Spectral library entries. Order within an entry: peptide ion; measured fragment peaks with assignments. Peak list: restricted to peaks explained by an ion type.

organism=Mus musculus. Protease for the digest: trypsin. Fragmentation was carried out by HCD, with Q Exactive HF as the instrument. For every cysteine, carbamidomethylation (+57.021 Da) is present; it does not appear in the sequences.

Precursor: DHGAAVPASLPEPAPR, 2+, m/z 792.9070
1034.557	999 [y10]
253.092	450 [b2]
452.187	417 [b5]
175.118	320 [y1]
551.254	311 [b6]
381.150	241 [b4]
1332.727	203 [y14]
310.114	190 [b3]
440.264	157 [y4]
1133.626	125 [y11]
1204.661	115 [y12]
225.097	81 [a2]
272.170	77 [y2]
523.260	76 [a6]
434.177	45 [b5-H2O]
666.354	41 [y6]
1016.518	35 [b11]
353.154	34 [a4]
424.194	31 [a5]
197.128	30 [internal VP]
937.504	29 [y9]
255.144	28 [y2-NH3]
533.243	26 [b6-H2O]
195.087	23 [internal HG]
Match confidence: 0.99